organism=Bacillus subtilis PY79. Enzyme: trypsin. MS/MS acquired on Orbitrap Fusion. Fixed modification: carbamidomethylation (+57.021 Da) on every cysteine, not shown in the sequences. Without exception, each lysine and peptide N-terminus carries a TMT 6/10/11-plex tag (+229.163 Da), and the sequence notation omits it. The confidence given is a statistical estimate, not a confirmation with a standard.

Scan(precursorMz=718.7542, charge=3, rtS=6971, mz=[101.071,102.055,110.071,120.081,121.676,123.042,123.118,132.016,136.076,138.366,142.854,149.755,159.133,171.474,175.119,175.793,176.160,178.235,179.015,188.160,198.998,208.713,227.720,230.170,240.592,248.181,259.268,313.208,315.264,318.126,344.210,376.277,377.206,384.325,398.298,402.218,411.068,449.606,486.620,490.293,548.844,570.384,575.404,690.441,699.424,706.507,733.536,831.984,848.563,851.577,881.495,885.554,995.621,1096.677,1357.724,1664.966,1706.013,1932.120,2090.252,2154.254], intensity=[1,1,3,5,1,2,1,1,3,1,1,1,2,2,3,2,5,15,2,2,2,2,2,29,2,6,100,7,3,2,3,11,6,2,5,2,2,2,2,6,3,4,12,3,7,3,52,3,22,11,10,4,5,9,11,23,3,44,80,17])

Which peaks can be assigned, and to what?
376.277 [y1 +K] | 733.536 [y2 +K] | 848.563 [y3 +N[+0.9840]] | 1096.677 [y5 +TF] | 548.844 [y5(2+)] | 1664.966 [y10] | 377.206 [b1 +M[+15.9949]] | 490.293 [b2 +L] | 881.495 [b6-CH4SO] | 1357.724 [b10-CH4SO] | 2154.254 [p] | 101.071 [immonium Q] | 102.055 [immonium E] | 120.081 [immonium F] | 230.170 [cleaved tag]

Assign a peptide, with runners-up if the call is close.
M[+15.9949]LPTQEITFN[+0.9840]KK (0.99)

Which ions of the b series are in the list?
b1 and b2.

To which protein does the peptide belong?
Sporulation protein YdcC (ydcC, P96619), residues 159 to 170.

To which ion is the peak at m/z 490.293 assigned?
The signal at m/z 490.293 is annotated b2: the first 2 residues (ML), charge 1+.

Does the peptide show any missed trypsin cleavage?
The count is 1, after K11.